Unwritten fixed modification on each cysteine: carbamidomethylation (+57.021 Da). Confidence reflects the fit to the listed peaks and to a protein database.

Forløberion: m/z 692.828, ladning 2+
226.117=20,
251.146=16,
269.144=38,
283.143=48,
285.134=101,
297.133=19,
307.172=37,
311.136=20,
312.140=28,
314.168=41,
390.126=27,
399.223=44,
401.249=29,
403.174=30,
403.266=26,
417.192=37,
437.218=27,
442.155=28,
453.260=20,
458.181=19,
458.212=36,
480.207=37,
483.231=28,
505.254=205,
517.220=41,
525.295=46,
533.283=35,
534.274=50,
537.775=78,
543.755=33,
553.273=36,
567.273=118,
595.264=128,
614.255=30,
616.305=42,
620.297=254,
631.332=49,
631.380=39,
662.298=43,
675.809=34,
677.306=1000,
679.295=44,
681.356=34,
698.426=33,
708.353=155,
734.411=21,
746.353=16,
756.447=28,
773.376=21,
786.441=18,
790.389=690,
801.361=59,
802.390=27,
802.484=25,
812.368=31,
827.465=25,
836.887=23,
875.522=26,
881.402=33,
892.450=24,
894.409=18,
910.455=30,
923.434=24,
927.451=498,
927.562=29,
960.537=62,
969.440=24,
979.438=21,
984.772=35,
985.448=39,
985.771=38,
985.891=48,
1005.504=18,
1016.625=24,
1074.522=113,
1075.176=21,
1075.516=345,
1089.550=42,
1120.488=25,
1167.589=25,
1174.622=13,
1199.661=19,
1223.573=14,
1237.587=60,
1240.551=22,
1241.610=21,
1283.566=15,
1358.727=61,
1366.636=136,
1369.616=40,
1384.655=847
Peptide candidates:
- FYFHLGDAMQR (99%)
Molecular formula: C64H89N17O16S
Bonds covered: 6 of 10
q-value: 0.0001
Protein: Aspartyl/asparaginyl beta-hydroxylase (ASPH, Q12797)
Observed mass: 1383.641 Da
Residues whose order the peaks leave open: G6-D7, A8-R11
Fragment matches: 283.143 a2, 285.134 FH internal, 311.136 b2, 417.192 y3-NH3, 458.212 b3, 505.254 y4, 567.273 a4, 595.264 b4, 677.306 y6, 708.353 b5, 773.376 y7-NH3, 790.389 y7, 927.451 y8, 1074.522 y9, 1237.587 y10, 1384.655 precursor

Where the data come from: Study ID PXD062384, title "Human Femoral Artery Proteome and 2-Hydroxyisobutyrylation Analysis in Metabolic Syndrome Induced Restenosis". The sample was sourced from Homo sapiens. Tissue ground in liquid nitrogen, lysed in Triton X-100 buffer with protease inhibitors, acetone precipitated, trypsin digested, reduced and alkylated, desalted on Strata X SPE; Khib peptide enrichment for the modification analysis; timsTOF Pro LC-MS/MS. The digest was prepared with trypsin. Instrument = timsTOF Pro. The software merged each recognised isotope cluster into one peak at charge 1.